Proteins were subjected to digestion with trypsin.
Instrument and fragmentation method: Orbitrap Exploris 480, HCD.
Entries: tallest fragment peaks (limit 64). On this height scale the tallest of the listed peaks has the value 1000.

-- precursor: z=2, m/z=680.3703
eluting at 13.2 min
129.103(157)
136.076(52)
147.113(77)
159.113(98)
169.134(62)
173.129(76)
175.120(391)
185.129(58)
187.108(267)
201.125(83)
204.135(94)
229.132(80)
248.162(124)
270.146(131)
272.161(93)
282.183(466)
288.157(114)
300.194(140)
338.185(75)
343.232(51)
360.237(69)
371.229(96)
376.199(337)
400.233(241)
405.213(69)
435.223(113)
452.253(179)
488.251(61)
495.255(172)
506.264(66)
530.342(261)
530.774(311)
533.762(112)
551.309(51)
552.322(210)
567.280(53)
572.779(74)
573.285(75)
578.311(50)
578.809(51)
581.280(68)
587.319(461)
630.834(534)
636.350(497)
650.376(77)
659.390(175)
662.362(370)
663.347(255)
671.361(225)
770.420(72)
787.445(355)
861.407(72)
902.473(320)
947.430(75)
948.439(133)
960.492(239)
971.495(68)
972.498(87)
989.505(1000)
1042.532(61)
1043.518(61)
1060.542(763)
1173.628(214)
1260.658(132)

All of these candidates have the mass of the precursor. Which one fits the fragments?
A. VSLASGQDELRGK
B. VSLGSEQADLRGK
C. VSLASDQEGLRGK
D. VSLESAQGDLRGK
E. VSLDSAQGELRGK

The answer is C, VSLASDQEGLRGK. Matched b and y fragment ions: 16 for A, 15 for B, 20 for C, 12 for D and 15 for E.

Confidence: near certain
Assignments:
  147.113 y1
  204.135 y2
  360.237 y3
  530.342 y5
  659.390 y6
  787.445 y7
  902.473 y8
  989.505 y9
  495.255 y9(2+)
  1060.542 y10
  530.774 y10(2+)
  1173.628 y11
  587.319 y11(2+)
  1260.658 y12
  630.834 y12(2+)
  187.108 b2
  300.194 b3
  371.229 b4
  573.285 b6
  578.809 b11(2+)
  129.103 y1-H2O
  770.420 y7-NH3
  971.495 y9-H2O
  1042.532 y10-H2O
  1043.518 y10-NH3
  578.311 y11-H2O(2+)
  282.183 b3-H2O
  159.113 a2
  343.232 a4
  671.361 precursor-H2O(2+)
  173.129 internal-SL-CO
  185.129 internal-LA
  201.125 internal-SL
  272.161 internal-SLA